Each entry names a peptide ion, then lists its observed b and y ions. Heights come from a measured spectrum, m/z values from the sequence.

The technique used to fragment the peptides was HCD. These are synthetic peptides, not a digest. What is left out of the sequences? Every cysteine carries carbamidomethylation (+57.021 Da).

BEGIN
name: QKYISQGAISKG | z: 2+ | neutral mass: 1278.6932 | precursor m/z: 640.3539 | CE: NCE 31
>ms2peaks
[204.134,34] (y2)
[257.161,13] (b2)
[291.166,61] (y3)
[404.250,16] (y4)
[420.224,25] (b3)
[475.287,5] (y5)
[532.309,29] (y6)
[533.308,13] (b4)
[576.325,19] (y11 2+)
[602.838,3] (b11 2+)
[660.367,15] (y7)
[747.400,97] (y8)
[748.399,29] (b6)
[860.484,49] (y9)
[876.457,6] (b8)
[989.541,7] (b9)
[1023.547,100] (y10)
[1076.573,5] (b10)
[1151.642,3] (y11)
END

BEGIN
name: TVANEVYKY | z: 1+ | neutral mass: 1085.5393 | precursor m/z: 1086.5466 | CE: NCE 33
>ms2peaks
[201.123,44] (b2)
[272.160,19] (b3)
[310.176,48] (y2)
[386.203,29] (b4)
[473.239,32] (y3)
[515.246,100] (b5)
[572.308,10] (y4)
[614.314,18] (b6)
[701.350,6] (y5)
[777.378,4] (b7)
[815.393,5] (y6)
[886.430,12] (y7)
END

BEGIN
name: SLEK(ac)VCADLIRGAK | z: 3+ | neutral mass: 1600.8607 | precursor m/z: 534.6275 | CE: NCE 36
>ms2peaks
[147.113,25] (y1)
[201.123,34] (b2)
[216.140,4] (y4 2+)
[218.150,23] (y2)
[329.224,9] (y6 2+)
[330.166,2] (b3)
[386.737,3] (y7 2+)
[422.256,9] (y8 2+)
[431.272,14] (y4)
[502.271,57] (y9 2+)
[544.357,18] (y5)
[551.805,29] (y10 2+)
[636.858,25] (y11 2+)
[657.441,37] (y6)
[692.866,9] (b12 2+)
[701.380,23] (y12 2+)
[772.468,43] (y7)
[843.505,61] (y8)
[1003.535,100] (y9)
[1102.604,51] (y10)
END

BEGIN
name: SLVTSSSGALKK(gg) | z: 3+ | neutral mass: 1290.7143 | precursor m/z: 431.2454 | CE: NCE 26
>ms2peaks
[201.123,100] (b2)
[261.156,9] (y1)
[287.190,2] (y4 2+)
[300.192,13] (b3)
[315.700,2] (y5 2+)
[359.216,4] (y6 2+)
[389.251,11] (y2)
[401.239,4] (b4)
[402.732,9] (y7 2+)
[446.248,13] (y8 2+)
[488.271,3] (b5)
[496.772,27] (y9 2+)
[502.335,15] (y3)
[546.306,21] (y10 2+)
[573.372,12] (y4)
[630.393,31] (y5)
[717.425,29] (y6)
[804.457,32] (y7)
[891.489,36] (y8)
[992.537,8] (y9)
END

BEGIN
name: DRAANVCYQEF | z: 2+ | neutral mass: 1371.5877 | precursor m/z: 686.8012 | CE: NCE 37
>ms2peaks
[166.086,100] (y1)
[264.630,3] (b5 2+)
[272.135,10] (b2)
[295.129,4] (y2)
[314.164,17] (b6 2+)
[343.172,5] (b3)
[394.179,2] (b7 2+)
[414.210,15] (b4)
[423.187,3] (y3)
[528.253,81] (b5)
[604.262,3] (b10 2+)
[627.321,86] (b6)
[787.352,98] (b7)
[950.415,30] (b8)
[1078.474,22] (b9)
[1207.516,4] (b10)
END

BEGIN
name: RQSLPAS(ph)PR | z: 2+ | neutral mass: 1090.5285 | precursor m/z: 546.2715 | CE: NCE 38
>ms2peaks
[175.119,26] (y1)
[272.172,100] (y2)
[285.167,3] (b2)
[372.199,5] (b3)
[485.283,30] (b4)
[582.336,4] (b5)
[607.260,1] (y5)
[653.373,9] (b6)
END

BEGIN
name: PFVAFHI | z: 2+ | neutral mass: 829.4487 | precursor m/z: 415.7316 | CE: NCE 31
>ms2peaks
[132.102,3] (y1)
[245.128,42] (b2)
[269.161,100] (y2)
[344.197,16] (b3)
[350.184,5] (b6 2+)
[415.234,16] (b4)
[416.229,27] (y3)
[487.266,18] (y4)
[562.302,5] (b5)
[586.335,23] (y5)
[733.403,23] (y6)
END

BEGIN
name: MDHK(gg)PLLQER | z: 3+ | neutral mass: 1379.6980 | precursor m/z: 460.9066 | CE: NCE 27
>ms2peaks
[175.119,33] (y1)
[247.075,6] (b2)
[304.162,26] (y2)
[313.639,9] (b4 2+)
[362.166,9] (b5 2+)
[378.224,24] (y6 2+)
[384.134,12] (b3)
[418.708,21] (b6 2+)
[432.220,100] (y3)
[475.250,12] (b7 2+)
[499.293,16] (y7 2+)
[545.304,93] (y4)
[567.823,15] (y8 2+)
[625.336,21] (y9 2+)
[626.271,18] (b4)
[658.388,23] (y5)
[755.441,53] (y6)
[836.408,17] (b6)
END

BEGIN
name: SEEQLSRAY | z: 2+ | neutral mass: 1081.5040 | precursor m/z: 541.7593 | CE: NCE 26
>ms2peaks
[182.081,16] (y1)
[217.082,74] (b2)
[253.118,11] (y2)
[305.171,1] (y5 2+)
[346.124,19] (b3)
[369.201,2] (y6 2+)
[409.219,18] (y3)
[415.704,7] (b7 2+)
[433.722,5] (y7 2+)
[451.222,2] (b8 2+)
[474.183,14] (b4)
[496.251,100] (y4)
[587.267,7] (b5)
[609.336,88] (y5)
[674.299,1] (b6)
[737.394,64] (y6)
[830.400,15] (b7)
[866.437,85] (y7)
[901.437,10] (b8)
[995.479,1] (y8)
END

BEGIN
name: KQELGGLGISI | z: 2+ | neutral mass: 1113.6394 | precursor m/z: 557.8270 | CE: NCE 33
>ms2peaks
[132.102,26] (y1)
[219.134,100] (y2)
[257.161,4] (b2)
[332.218,1] (y3)
[363.711,2] (b7 2+)
[386.203,5] (b3)
[392.222,3] (b8 2+)
[492.280,6] (b10 2+)
[499.287,6] (b4)
[556.309,4] (b5)
[613.330,11] (b6)
[726.414,15] (b7)
[783.436,59] (b8)
[896.520,39] (b9)
[983.552,9] (b10)
END

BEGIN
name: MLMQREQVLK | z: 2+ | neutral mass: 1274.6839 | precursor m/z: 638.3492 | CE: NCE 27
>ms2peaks
[147.113,69] (y1)
[245.132,40] (b2)
[260.197,62] (y2)
[459.220,29] (b7 2+)
[487.324,12] (y4)
[508.754,25] (b8 2+)
[516.287,26] (y8 2+)
[572.829,27] (y9 2+)
[789.375,12] (b6)
[900.526,10] (y7)
[917.433,38] (b7)
[1016.502,100] (b8)
[1031.567,38] (y8)
[1129.586,98] (b9)
END

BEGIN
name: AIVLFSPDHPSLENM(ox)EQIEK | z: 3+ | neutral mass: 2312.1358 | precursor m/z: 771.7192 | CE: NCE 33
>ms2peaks
[147.113,12] (y1)
[185.128,100] (b2)
[276.155,19] (y2)
[284.197,75] (b3)
[389.239,12] (y3)
[397.281,9] (b4)
[517.298,7] (y4)
[646.341,7] (y5)
[667.319,7] (y11 2+)
[735.848,11] (y12 2+)
[793.376,3] (y6)
[841.888,29] (y14 2+)
[885.404,32] (y15 2+)
[907.419,4] (y7)
[958.938,34] (y16 2+)
[1015.480,26] (y17 2+)
[1036.462,3] (y8)
[1065.015,15] (y18 2+)
[1236.578,7] (y10)
[1333.630,38] (y11)
END

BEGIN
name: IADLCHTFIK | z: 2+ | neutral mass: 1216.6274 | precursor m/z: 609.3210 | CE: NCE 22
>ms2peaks
[147.113,33] (y1)
[185.128,30] (b2)
[260.197,11] (y2)
[300.155,39] (b3)
[403.205,2] (y6 2+)
[407.265,10] (y3)
[413.239,7] (b4)
[459.747,21] (y7 2+)
[479.726,3] (b8 2+)
[508.313,12] (y4)
[517.260,97] (y8 2+)
[536.268,2] (b9 2+)
[552.779,100] (y9 2+)
[573.270,6] (b5)
[645.372,20] (y5)
[710.329,7] (b6)
[805.403,30] (y6)
[811.377,6] (b7)
[918.487,15] (y7)
[958.445,12] (b8)
[1033.514,38] (y8)
[1071.529,23] (b9)
[1104.551,12] (y9)
END